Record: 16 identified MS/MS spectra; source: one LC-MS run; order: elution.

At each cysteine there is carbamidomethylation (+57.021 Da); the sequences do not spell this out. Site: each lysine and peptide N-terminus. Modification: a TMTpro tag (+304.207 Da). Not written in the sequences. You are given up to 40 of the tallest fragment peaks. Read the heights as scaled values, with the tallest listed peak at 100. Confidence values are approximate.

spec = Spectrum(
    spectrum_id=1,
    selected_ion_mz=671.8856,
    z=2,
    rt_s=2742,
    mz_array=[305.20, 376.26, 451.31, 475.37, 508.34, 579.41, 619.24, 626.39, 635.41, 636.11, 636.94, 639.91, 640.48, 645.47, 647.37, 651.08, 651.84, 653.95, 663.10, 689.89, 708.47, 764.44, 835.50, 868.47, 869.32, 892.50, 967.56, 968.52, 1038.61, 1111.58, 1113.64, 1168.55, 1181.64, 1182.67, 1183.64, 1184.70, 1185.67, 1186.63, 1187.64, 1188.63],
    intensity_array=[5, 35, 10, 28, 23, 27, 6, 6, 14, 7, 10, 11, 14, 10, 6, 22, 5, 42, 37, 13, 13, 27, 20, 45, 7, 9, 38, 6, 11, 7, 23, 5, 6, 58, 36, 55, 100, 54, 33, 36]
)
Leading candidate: AVCEAGK
Reliability: very strong, 99%
Other candidates: none
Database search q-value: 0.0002
From protein: Putative secreted protein (KY5_1774c, A0A291Q5B0)
Ion assignments: b1 at 376.26, y1 at 451.31, b2 at 475.37, y2 at 508.34, y3 at 579.41, b3 at 635.41, parent-H2O^2 at 663.10, y4 at 708.47, b4 at 764.44, b5 at 835.50, y5 at 868.47, y5 iso1 at 869.32, b6 at 892.50, y6 at 967.56, y6 iso1 at 968.52

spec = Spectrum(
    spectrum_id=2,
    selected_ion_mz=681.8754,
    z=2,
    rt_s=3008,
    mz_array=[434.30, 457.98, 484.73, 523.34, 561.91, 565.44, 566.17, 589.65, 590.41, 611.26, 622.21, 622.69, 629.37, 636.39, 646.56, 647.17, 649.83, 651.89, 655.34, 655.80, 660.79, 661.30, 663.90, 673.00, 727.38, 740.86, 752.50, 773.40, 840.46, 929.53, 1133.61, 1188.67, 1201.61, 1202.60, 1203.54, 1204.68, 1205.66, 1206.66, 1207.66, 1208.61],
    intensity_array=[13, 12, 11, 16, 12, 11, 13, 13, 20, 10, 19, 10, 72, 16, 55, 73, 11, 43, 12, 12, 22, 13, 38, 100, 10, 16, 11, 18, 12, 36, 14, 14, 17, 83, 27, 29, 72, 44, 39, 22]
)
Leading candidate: EGVHLGAYGR
Reliability: very strong, 99%
Other candidates: none
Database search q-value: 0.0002
From protein: Uncharacterized protein (KY5_5258, A0A291QFI8)
Ion assignments: b1 at 434.30, y5 at 523.34, b3 at 590.41, y6 at 636.39, parent-H2O^2 at 673.00, b4 at 727.38, y7 at 773.40, b5 at 840.46, y9 at 929.53, b9 at 1188.67

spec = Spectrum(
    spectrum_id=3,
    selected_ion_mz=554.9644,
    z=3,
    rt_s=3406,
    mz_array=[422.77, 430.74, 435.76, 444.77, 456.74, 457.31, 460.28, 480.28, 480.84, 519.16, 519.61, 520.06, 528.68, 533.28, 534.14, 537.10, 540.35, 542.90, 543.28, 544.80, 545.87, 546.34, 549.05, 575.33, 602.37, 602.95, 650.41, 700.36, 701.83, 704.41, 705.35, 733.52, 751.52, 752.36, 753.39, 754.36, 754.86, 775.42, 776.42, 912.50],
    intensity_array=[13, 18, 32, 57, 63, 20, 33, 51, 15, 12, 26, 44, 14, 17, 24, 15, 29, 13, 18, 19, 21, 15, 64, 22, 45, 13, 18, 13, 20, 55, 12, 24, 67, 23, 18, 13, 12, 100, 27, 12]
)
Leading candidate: IMTTHAEDLTAR
Reliability: very strong, 99%
Other candidates: none
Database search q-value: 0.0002
From protein: Homoserine dehydrogenase (KY5_5472, A0A291QFA9)
Ion assignments: b5^2 at 444.77, y8^2 at 456.74, y4 at 460.28, b6^2 at 480.28, b7^2 at 544.80, parent-H2O^3 at 549.05, y5 at 575.33, b8^2 at 602.37, b3 at 650.41, b10-H2O^2 at 700.36, y6 at 704.41, y6 iso1 at 705.35, b4 at 751.52, b4 iso1 at 752.36, y7 at 775.42, y7 iso1 at 776.42, y8 at 912.50

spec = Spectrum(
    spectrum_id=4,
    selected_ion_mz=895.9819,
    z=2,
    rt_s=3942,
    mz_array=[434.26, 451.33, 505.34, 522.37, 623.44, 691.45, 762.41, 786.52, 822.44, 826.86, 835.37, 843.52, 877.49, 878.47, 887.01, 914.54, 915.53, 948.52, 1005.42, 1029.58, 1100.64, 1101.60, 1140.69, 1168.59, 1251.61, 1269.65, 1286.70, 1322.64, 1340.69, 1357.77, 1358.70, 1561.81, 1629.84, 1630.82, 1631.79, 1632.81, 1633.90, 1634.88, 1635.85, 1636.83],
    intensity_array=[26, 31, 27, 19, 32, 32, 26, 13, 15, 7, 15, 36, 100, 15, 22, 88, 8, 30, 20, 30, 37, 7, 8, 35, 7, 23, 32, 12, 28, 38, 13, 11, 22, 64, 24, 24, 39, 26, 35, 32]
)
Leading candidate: EAWADAGYTAK
Reliability: very strong, 99%
Other candidates: none
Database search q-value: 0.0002
From protein: 3-oxoacyl-[acyl-carrier-protein] synthase 2 (KY5_2468, A0A291Q7I7)
Ion assignments: b1 at 434.26, y1 at 451.33, b2 at 505.34, y2 at 522.37, y3 at 623.44, b3 at 691.45, b4 at 762.41, y4 at 786.52, y5 at 843.52, b5 at 877.49, b5 iso1 at 878.47, parent-H2O^2 at 887.01, y6 at 914.54, y6 iso1 at 915.53, b6 at 948.52, b7 at 1005.42, y7 at 1029.58, y8 at 1100.64, y8 iso1 at 1101.60, a8 at 1140.69, b8 at 1168.59, b9-H2O at 1251.61, b9 at 1269.65, y9 at 1286.70, b10-H2O at 1322.64, b10 at 1340.69, y10 at 1357.77, y10 iso1 at 1358.70

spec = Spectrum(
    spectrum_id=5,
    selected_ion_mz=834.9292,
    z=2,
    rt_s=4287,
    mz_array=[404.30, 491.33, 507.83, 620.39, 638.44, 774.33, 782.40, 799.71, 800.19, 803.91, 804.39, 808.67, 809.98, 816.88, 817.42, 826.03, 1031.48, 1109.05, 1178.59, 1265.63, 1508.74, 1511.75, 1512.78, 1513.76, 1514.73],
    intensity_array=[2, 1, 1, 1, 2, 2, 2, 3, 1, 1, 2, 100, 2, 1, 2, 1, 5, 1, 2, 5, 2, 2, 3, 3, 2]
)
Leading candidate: VSFPCPTCLQR
Reliability: strong, 90%
Other candidates: none
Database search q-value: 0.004
From protein: Uncharacterized protein (KY5_1985, A0A291Q687)
Ion assignments: b1 at 404.30, b2 at 491.33, b3-H2O at 620.39, b3 at 638.44, y6 at 774.33, y8 at 1031.48, y10 at 1265.63

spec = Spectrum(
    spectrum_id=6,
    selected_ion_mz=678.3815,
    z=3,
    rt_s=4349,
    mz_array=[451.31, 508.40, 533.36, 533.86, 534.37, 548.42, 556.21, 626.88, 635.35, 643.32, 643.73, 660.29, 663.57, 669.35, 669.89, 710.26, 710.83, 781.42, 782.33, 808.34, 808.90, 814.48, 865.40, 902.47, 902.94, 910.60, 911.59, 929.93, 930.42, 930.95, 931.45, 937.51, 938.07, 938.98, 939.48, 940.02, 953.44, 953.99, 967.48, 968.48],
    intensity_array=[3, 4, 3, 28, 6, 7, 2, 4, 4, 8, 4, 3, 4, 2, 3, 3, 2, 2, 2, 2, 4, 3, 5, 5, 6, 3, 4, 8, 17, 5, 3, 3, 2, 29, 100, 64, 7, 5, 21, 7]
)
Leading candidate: TIKDWSYNLER
Reliability: strong, 90%
Other candidates: none
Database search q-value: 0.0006
From protein: FAD-binding protein (KY5_6674, A0A291QJE3)
Ion assignments: b4^2 at 533.86, y6 at 781.42, y10^2 at 814.48, b10^2 at 930.42, y7 at 967.48, y7 iso1 at 968.48

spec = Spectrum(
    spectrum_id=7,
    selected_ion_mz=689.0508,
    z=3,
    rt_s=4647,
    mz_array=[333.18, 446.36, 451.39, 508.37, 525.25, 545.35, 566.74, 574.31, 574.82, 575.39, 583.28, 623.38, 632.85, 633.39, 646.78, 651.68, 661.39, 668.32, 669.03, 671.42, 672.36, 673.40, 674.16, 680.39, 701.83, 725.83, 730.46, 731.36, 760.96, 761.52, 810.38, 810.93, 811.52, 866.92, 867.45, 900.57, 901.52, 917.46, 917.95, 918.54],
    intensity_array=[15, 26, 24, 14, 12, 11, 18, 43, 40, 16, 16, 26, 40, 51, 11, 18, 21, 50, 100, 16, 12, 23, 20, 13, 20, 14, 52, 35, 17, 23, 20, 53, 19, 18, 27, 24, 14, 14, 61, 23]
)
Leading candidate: SNQMSLTVVAGGAVITGR
Reliability: strong, 90%
Other candidates: none
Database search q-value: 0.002
From protein: Uncharacterized protein (KY5_6639c, A0A291QJF8)
Ion assignments: y3 at 333.18, y4 at 446.36, y5 at 545.35, b9^2 at 632.85, b10^2 at 668.32, y7 at 673.40, y8 at 730.46, b13^2 at 760.96, b14^2 at 810.93, b15^2 at 866.92, y10 at 900.57, y10 iso1 at 901.52, b16^2 at 917.95

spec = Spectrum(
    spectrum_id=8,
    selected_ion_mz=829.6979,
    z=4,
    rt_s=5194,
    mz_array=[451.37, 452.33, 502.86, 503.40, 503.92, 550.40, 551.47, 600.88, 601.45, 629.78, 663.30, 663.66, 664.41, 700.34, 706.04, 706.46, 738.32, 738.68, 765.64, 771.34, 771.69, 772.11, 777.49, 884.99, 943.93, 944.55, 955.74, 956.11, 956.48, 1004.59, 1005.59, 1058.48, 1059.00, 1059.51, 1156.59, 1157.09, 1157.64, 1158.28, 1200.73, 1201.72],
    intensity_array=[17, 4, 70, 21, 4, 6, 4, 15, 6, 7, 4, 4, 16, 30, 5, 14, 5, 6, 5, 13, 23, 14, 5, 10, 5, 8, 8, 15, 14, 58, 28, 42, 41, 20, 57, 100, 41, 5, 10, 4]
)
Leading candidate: VEVSFPGDHPLASVM(+15.99)TQPVPGWNVK
Reliability: strong, 90%
Other candidates: none
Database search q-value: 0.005
From protein: Conserved membrane protein in copper uptake, YcnI (KY5_3980, A0A291QBQ3)
Ion assignments: y1 at 451.37, y1 iso1 at 452.33, y6^2 at 502.86, y2 at 550.40, y8^2 at 600.88, y3 at 664.41, b12^2 at 777.49, b15^2 at 943.93, y6 at 1004.59, y6 iso1 at 1005.59, b17^2 at 1058.48, b19^2 at 1157.09, y8 at 1200.73, y8 iso1 at 1201.72

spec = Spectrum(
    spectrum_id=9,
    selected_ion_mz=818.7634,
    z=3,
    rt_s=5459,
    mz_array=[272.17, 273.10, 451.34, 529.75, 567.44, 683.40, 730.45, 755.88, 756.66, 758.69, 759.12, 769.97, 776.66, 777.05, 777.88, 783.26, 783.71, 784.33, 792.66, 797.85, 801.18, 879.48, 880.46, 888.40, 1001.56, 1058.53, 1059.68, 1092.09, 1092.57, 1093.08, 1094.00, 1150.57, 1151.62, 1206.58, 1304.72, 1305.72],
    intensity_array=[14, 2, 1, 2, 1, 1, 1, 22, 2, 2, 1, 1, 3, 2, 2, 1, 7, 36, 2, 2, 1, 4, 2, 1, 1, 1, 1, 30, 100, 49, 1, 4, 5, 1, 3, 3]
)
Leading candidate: DFYTGIGFVPVHGPYLDPR
Reliability: strong, 90%
Other candidates: none
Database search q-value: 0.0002
From protein: N-acetyltransferase domain-containing protein (KY5_0299c, A0A291Q1D5)
Ion assignments: y2 at 272.17, y14^2 at 784.33, b17^2 at 1092.09, y10 at 1150.57, b9 at 1304.72, b9 iso1 at 1305.72

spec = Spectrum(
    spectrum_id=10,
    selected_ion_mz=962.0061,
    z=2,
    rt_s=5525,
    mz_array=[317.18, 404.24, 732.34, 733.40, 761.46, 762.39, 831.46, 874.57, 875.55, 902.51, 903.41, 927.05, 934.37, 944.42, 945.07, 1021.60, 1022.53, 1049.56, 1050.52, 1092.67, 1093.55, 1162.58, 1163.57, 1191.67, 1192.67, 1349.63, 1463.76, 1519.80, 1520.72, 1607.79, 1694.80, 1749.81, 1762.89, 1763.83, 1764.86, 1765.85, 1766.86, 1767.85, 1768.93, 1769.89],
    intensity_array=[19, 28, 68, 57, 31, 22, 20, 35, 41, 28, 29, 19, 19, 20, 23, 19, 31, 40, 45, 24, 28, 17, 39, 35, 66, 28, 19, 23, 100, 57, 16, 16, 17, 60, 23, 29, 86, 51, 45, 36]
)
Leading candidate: VGNWIFAVGGGEDAAR
Reliability: strong, 90%
Other candidates: none
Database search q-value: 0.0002
From protein: Xylose transport system permease protein XylH (KY5_6627, A0A291QJM8)
Ion assignments: y3 at 317.18, b1 at 404.24, y8 at 732.34, b4 at 761.46, y9 at 831.46, b5 at 874.57, y10 at 902.51, b6 at 1021.60, y11 at 1049.56, b7 at 1092.67, y12 at 1162.58, b8 at 1191.67, a12 at 1463.76, y15 at 1519.80

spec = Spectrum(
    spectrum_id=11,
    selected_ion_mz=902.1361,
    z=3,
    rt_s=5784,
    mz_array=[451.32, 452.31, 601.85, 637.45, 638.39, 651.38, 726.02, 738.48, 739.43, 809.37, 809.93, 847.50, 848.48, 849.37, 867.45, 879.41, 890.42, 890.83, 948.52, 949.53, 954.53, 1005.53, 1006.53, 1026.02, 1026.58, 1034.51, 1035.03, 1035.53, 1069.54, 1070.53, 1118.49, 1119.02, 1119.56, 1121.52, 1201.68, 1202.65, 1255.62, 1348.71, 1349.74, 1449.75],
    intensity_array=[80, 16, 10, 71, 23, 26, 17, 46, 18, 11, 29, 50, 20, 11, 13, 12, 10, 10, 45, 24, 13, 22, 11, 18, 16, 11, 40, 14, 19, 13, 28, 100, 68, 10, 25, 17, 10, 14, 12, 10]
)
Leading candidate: MTNPVTGPVFTWDSETWK
Reliability: very strong, 99%
Other candidates: none
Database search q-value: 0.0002
From protein: Outer membrane stress sensor protease DegS (KY5_2774, A0A291Q840)
Ion assignments: y1 at 451.32, y1 iso1 at 452.31, y2 at 637.45, y2 iso1 at 638.39, b3 at 651.38, y3 at 738.48, y3 iso1 at 739.43, b12-H2O^2 at 809.37, b5 at 847.50, b5 iso1 at 848.48, y4 at 867.45, y12^2 at 879.41, b6 at 948.52, b6 iso1 at 949.53, y5 at 954.53, b7 at 1005.53, b7 iso1 at 1006.53, b16^2 at 1034.51, y6 at 1069.54, y6 iso1 at 1070.53, b17-H2O^2 at 1119.02, b9 at 1201.68, b9 iso1 at 1202.65, y7 at 1255.62, b10 at 1348.71, b10 iso1 at 1349.74, b11 at 1449.75

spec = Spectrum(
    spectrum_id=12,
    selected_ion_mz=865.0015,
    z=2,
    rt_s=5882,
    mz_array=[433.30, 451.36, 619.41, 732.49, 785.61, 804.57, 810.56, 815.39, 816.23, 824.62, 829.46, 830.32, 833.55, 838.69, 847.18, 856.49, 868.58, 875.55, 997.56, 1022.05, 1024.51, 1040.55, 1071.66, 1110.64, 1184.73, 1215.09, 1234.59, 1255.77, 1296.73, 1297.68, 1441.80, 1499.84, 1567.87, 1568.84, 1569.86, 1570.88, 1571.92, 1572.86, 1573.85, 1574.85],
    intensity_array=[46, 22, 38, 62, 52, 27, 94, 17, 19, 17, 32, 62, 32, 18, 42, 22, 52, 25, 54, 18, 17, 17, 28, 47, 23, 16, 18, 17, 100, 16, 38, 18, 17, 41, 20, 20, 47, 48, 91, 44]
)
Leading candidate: QWLEPLLAGEIR
Reliability: very strong, 99%
Other candidates: none
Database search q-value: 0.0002
Ion assignments: b1 at 433.30, b2 at 619.41, b3 at 732.49, a4 at 833.55, y8 at 868.58, y9 at 997.56, b6 at 1071.66, y10 at 1110.64, b7 at 1184.73, b8 at 1255.77, y11 at 1296.73, y11 iso1 at 1297.68, b10 at 1441.80

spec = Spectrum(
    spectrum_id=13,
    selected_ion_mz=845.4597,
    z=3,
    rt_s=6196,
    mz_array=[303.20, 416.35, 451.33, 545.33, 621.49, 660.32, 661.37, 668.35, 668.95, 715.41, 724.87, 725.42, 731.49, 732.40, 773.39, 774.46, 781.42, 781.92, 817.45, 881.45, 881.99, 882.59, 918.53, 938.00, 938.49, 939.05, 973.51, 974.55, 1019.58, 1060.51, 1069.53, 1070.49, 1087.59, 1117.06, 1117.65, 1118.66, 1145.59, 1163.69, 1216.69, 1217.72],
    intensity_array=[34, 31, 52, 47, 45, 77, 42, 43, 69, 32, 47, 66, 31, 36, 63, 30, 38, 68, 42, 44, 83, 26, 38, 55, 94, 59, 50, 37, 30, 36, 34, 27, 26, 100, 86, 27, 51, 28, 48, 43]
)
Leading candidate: EGAVASVTTSGALLEAIDELGAR
Reliability: strong, 90%
Other candidates: none
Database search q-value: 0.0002
From protein: Decarboxylase (KY5_2968c, A0A291Q8Z1)
Ion assignments: y3 at 303.20, y4 at 416.35, y5 at 545.33, y6 at 660.32, b12^2 at 668.35, b13^2 at 724.87, b5 at 732.40, y7 at 773.39, y7 iso1 at 774.46, b14^2 at 781.92, b16^2 at 881.45, b7 at 918.53, b17^2 at 938.49, y9 at 973.51, y9 iso1 at 974.55, b8 at 1019.58, b19^2 at 1060.51, b20^2 at 1117.06, b21^2 at 1145.59

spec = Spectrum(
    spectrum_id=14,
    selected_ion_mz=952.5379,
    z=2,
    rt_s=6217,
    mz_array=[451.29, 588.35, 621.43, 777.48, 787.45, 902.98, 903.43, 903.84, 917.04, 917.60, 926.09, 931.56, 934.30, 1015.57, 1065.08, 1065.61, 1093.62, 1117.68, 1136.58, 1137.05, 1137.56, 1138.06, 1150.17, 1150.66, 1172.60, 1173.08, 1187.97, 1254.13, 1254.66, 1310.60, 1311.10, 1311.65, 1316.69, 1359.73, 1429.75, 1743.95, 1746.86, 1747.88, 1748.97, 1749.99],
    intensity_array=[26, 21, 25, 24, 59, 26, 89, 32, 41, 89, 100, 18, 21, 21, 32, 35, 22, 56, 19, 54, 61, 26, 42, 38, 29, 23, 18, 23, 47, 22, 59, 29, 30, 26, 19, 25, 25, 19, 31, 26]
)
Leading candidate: GLLTELADLEGIEAR
Reliability: strong, 90%
Other candidates: none
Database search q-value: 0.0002
From protein: Acyl-CoA dehydrogenase (KY5_6350c, A0A291QII2)
Ion assignments: b3 at 588.35, y7 at 787.45, b6 at 931.56, b8 at 1117.68, y12 at 1316.69, b10 at 1359.73, y13 at 1429.75

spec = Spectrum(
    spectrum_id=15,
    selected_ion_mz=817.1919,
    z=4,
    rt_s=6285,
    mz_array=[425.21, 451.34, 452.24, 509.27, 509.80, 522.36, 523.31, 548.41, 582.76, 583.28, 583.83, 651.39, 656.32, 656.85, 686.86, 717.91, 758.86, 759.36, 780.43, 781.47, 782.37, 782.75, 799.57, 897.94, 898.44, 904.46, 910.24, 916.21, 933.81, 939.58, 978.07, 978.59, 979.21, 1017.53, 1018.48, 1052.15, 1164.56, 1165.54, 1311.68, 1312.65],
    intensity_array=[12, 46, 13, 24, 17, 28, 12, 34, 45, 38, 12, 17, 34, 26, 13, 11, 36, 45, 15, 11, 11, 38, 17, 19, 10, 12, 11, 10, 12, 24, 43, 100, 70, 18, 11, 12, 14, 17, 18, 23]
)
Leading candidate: EEDPELFFPIGNTGPALLQIEEAK
Reliability: strong, 90%
Other candidates: none
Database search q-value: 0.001
From protein: Transcriptional regulator WhiB (whiB, A0ABY3WN47)
Ion assignments: y1 at 451.34, y1 iso1 at 452.24, b6^2 at 509.27, y2 at 522.36, y2 iso1 at 523.31, b7^2 at 582.76, y3 at 651.39, b8^2 at 656.32, y4 at 780.43, b13^2 at 897.94, b5 at 904.46, y16^2 at 978.07, b6 at 1017.53, b6 iso1 at 1018.48, b7 at 1164.56, b8 at 1311.68

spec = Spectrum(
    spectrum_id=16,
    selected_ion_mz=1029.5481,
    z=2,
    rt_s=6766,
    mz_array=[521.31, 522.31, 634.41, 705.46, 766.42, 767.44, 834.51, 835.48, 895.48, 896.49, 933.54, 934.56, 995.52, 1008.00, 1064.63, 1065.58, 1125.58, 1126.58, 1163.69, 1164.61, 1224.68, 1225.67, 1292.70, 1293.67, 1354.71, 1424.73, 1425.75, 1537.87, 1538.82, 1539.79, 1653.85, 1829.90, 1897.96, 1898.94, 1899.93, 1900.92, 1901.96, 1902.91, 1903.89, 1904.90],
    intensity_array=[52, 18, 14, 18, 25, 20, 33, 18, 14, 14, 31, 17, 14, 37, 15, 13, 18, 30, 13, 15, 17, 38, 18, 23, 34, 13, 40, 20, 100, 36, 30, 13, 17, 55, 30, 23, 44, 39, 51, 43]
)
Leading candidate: TDLAEVMVEFVTPFR
Reliability: very strong, 99%
Other candidates: none
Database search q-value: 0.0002
From protein: Tryptophan--tRNA ligase (trpS, A0A291QEG7)
Ion assignments: b2 at 521.31, b2 iso1 at 522.31, b3 at 634.41, b4 at 705.46, y6 at 766.42, b5 at 834.51, b5 iso1 at 835.48, y7 at 895.48, b6 at 933.54, b6 iso1 at 934.56, b7 at 1064.63, y9 at 1125.58, b8 at 1163.69, y10 at 1224.68, b9 at 1292.70, y12 at 1424.73, y13 at 1537.87, b11 at 1538.82, b11 iso1 at 1539.79

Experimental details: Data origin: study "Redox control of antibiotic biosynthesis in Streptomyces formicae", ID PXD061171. Sample organism: Streptomyces formicae. Recorded for this sample: material: whole-cell biomass; medium: SFM agar; time: 5 days growth. Digested with trypsin. Spectra were recorded on Orbitrap Eclipse using CID fragmentation. Low-resolution MS/MS; allow 0.5 m/z on fragment masses.